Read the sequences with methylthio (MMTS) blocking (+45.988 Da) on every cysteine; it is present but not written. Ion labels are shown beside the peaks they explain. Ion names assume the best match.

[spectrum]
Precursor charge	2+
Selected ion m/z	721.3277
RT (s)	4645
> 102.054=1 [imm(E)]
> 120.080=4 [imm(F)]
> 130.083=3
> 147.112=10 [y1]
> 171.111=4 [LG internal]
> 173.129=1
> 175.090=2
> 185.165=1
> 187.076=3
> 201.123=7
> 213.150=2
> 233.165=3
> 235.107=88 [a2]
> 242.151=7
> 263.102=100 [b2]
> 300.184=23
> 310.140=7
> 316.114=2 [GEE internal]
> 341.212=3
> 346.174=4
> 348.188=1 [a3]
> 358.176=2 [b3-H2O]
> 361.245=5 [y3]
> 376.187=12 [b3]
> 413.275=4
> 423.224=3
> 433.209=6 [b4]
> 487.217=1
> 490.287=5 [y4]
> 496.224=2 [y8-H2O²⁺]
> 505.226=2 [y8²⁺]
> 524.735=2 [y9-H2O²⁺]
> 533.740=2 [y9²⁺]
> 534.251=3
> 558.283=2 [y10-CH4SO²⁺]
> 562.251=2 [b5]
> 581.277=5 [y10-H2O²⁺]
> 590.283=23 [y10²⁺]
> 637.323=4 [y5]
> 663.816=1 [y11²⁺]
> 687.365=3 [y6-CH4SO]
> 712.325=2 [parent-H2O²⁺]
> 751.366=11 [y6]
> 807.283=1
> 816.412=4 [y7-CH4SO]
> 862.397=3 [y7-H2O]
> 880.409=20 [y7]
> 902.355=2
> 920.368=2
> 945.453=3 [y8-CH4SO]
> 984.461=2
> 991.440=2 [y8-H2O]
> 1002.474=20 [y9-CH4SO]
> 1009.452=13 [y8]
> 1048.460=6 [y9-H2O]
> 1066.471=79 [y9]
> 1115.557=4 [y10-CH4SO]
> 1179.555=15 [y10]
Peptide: DFLGEENM(+15.99)ETIK
Confidence: firm
Modified residues: oxidation on M8
Calculated mass: 1440.6443 Da
Precursor mass error: -2.4 ppm
Backbone bonds with an ion: 10 of 11
Measured neutral mass: 1440.641 Da

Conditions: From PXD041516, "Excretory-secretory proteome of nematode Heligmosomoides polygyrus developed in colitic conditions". The sample material stems from Heligmosomoides polygyrus bakeri. Proteins were digested with trypsin. Spectrometer: LTQ Orbitrap Elite.